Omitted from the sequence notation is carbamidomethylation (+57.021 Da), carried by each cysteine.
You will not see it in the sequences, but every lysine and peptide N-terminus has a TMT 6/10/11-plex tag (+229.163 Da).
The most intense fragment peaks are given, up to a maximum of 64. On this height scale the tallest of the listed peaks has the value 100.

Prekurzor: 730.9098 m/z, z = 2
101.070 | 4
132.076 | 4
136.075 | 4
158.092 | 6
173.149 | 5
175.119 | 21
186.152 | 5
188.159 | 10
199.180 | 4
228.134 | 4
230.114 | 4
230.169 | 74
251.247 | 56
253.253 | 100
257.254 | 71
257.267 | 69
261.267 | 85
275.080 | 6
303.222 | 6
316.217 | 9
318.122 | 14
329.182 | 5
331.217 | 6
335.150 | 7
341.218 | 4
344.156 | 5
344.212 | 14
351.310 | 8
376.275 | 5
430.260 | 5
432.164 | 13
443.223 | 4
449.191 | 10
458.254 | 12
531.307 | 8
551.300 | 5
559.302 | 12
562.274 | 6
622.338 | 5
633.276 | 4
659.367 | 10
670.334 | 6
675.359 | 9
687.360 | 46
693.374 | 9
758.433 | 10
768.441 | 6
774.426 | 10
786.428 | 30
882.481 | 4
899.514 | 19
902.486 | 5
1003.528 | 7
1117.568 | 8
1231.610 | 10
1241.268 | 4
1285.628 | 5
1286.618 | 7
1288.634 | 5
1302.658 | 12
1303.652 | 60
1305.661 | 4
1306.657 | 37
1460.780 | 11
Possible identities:
  TYGAAYQTK | 90%
PTMs: only the fixed ones
Formula: C61[13C]8H107N13[15N]2O19
Error: -1.8 ppm
Explained intensity: 13%
Bond coverage: 5 of 8
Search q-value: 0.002
From protein: Ammonium transporter, Amt family (MGAL_10B089413, A0A8B6HFW2)
Position in protein: 421-429
Organism: Mytilus galloprovincialis
Measured neutral mass: 1459.805 Da
Order not fixed by the main ion series: Y2-G3, Y6-T8
What each peak is: 376.275 -> y1; 768.441 -> y4; 331.217 -> b1; 551.300 -> b3; 622.338 -> b4; 693.374 -> b5; 675.359 -> b5-H2O; 303.222 -> a1; 101.070 -> immonium Q; 136.075 -> immonium Y; 230.169 -> intact tag
Looks chimeric with: NNTQVLINCR, charge 2, m/z 730.89; its peaks: 175.119 -> y1; 335.150 -> y2; 449.191 -> y3; 458.254 -> b2; 559.302 -> b3; 562.274 -> y4; 687.360 -> b4; 774.426 -> y6; 786.428 -> b5; 899.514 -> b6; 902.486 -> y7; 1003.528 -> y8; 1117.568 -> y9

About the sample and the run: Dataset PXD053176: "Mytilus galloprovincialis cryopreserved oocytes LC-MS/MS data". The sample was prepared from Mytilus galloprovincialis. Conditions of this sample: material: oocytes; multiplexed conditions: seawater control, DMSO 1.5 M, ethylene glycol 1.5 M, each cryoprotectant with flash freezing or monitored slow freezing; fraction: 5. Peptides were produced with trypsin as the protease. MS used: LTQ Orbitrap Elite.